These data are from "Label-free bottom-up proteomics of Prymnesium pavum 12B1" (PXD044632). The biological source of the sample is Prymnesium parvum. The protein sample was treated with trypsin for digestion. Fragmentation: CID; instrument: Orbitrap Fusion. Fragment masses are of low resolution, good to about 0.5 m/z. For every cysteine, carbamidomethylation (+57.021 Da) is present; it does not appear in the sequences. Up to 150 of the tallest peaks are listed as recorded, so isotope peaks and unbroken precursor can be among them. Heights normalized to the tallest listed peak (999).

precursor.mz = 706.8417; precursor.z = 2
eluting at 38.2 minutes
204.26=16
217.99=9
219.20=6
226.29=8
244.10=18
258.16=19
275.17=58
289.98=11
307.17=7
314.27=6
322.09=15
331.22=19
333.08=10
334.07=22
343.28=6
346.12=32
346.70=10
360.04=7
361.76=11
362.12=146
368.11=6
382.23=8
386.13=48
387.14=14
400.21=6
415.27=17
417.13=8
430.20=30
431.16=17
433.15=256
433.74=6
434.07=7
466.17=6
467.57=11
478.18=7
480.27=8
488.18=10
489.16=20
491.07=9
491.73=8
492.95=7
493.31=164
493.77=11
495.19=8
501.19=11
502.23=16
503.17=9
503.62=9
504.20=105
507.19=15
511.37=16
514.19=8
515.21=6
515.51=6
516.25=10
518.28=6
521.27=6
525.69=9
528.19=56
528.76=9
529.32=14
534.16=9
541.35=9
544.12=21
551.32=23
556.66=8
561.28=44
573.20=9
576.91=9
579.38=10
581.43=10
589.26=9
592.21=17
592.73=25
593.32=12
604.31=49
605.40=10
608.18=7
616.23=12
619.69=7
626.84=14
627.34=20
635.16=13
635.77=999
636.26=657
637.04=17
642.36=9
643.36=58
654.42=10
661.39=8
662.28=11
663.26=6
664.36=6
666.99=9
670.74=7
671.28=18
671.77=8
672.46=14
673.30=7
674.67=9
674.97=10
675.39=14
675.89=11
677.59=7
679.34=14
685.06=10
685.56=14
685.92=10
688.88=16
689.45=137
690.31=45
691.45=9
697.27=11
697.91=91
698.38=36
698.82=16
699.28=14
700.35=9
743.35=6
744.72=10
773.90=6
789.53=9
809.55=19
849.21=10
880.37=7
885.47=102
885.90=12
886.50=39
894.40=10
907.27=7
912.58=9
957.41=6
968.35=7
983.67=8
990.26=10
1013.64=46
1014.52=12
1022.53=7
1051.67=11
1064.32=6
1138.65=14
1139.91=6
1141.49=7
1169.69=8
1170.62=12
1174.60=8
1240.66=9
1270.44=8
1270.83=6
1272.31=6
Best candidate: AAPCQPAIDASSPK
Reliability: 99%
Chemical formula: C59H97N17O21S; Calculated monoisotopic mass: 1411.6766 Da; Source protein: LamG-like jellyroll fold domain-containing protein (AB1Y20_022121, A0AB34JEY6); Residues: 302-315; Organism: Prymnesium parvum; Observed mass: 1411.669 Da
Peak labels:
b5: 528.19
y6: 604.31
y6+i: 605.40
y12^2: 635.77
parent-H2O^2: 697.91
y9: 885.47
y10: 1013.64
y10+i: 1014.52